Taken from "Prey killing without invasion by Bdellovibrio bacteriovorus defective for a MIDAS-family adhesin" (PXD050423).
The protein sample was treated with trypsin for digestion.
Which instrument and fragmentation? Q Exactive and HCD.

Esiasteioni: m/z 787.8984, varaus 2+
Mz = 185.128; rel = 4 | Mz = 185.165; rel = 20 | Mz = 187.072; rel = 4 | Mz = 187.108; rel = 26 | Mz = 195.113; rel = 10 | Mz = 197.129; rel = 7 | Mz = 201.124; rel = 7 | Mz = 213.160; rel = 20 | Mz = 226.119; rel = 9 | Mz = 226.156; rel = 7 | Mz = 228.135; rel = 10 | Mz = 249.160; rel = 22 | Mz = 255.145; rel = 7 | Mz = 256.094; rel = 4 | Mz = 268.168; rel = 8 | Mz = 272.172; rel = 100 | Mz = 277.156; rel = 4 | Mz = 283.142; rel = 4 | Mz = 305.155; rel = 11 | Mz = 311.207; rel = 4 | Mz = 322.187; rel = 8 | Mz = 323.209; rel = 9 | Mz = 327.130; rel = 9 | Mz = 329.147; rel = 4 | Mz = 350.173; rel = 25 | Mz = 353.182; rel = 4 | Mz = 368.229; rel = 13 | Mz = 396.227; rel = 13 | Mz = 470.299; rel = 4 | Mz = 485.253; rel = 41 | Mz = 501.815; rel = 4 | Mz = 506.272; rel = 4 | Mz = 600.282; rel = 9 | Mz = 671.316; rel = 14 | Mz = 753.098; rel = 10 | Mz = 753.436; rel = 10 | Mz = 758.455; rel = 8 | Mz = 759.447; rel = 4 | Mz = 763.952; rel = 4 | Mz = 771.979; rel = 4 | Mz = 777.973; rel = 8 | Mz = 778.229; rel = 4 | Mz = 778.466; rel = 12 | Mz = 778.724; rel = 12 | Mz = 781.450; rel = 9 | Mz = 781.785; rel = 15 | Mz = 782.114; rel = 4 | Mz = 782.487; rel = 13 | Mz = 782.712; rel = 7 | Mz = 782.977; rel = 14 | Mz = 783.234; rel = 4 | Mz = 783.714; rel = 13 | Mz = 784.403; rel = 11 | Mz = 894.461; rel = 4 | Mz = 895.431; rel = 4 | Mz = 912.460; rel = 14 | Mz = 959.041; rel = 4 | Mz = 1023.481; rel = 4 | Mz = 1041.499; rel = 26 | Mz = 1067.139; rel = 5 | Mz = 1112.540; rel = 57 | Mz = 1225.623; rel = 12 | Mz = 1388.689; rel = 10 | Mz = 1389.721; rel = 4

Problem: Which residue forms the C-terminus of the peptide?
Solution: Arginine, symbol R.

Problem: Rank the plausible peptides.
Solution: SVYIAEQLADYFR - very strong, 99%

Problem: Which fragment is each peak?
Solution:
187.108  b2
322.187  y2
329.147  int. AEQ
350.173  b3
485.253  y3
600.282  y4
671.316  y5
784.403  y6
895.431  y7-NH3
912.460  y7
1041.499  y8
1112.540  y9
1225.623  y10
1388.689  y11

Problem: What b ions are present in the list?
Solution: b2 and b3.

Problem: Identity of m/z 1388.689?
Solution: The ion y11 gives the peak at m/z 1388.689; it corresponds to the last 11 residues (YIAEQLADYFR), charge 1+.

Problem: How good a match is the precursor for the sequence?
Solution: Theory gives m/z 787.8961; the error is then +2.9 ppm.